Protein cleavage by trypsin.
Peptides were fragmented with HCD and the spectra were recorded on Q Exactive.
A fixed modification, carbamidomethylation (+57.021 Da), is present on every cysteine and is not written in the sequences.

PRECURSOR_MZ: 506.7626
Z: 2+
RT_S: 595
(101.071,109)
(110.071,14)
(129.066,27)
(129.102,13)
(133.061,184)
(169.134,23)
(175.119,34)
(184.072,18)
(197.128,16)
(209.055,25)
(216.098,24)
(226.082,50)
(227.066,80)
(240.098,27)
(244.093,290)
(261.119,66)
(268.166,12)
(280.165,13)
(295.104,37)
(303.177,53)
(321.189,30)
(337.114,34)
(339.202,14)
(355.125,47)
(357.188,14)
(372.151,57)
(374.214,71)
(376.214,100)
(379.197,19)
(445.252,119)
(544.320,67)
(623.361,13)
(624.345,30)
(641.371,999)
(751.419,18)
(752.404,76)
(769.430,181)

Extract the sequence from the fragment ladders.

For the precursor at m/z 506.7626 in charge state 2+, the neutral mass is 1011.511 Da.

The y series goes from the C-terminus, and its starting value is water plus a proton (19.018):
y1 175.119: +156.101 = R
y? 303.177: +128.058 = possibly Q, or A + G (order not shown)
y? 374.214: +71.037 = A
y? 445.252: +71.038 = A
y? 544.320: +99.068 = V
y? 641.371: +97.051 = P
y? 769.430: +128.059 = Q
MH+ exceeds the last y ion by 243.09, corresponding to possibly D + Q, or E + N, or G + W (order not shown)

b-ion series, N-terminus onward, starting at 1.007 (a proton):
b2 244.093: +243.086 = possibly D + Q, or E + N, or G + W (order not shown)
b3 372.151: +128.058 = Q

So far the sequence reads (243.086 Da)QPVAA(128.058 Da)R, with masses in place of the unread parts.

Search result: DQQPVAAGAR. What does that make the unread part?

- DQ: calculated 243.086, observed 243.086
- GA: calculated 128.059, observed 128.058
Total: 1011.510 Da calculated, 1011.511 Da from the precursor.

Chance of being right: 99%
Peaks accounted for: Q immonium 101.071; int. AG 129.066; int. PV-28 169.134; y1 175.119; int. PV 197.128; a2 216.098; b2-18 226.082; b2-17 227.066; b2 244.093; int. PVA 268.166; y3 303.177; y7^2 321.189; int. PVAA 339.202; b3-17 355.125; y4-17 357.188; b3 372.151; y4 374.214; y5 445.252; y6 544.320; y7-17 624.345; y7 641.371; y8-17 752.404; y8 769.430